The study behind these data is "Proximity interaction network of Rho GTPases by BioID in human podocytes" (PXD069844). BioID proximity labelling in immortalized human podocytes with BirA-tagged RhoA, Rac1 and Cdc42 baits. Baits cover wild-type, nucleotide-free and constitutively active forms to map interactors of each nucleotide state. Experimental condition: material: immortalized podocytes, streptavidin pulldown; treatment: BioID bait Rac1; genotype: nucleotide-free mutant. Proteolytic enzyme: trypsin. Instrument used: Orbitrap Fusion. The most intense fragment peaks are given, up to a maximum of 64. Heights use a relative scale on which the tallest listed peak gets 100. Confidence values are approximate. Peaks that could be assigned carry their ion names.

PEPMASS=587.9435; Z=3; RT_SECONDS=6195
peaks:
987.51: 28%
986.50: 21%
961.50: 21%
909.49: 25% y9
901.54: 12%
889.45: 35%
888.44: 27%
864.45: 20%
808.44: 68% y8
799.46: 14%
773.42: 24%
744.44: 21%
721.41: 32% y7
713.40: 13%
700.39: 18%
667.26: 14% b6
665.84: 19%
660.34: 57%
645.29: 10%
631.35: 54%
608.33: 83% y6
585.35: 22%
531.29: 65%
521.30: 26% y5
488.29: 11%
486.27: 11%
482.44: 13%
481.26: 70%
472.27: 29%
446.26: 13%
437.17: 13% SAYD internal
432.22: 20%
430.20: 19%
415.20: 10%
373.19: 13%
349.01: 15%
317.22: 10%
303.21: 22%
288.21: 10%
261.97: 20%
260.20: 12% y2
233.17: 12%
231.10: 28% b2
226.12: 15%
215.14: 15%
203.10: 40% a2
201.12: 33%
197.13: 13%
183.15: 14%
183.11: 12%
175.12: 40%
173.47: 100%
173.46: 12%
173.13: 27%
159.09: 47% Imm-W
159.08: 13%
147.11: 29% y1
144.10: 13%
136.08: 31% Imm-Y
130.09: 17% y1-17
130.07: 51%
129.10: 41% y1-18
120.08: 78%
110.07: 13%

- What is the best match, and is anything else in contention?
  1) TESAYDWTSLSSSSIK | 99%
Probable co-eluting peptide: LPQFVQSADLEVQER/3 at m/z 586.97, with 175.12 (y1) | 432.22 (y3) | 486.27 (b4) | 531.29 (y4) | 660.34 (y5) | 713.40 (b6) | 773.42 (y6) | 888.44 (y7) | 986.50 (b9)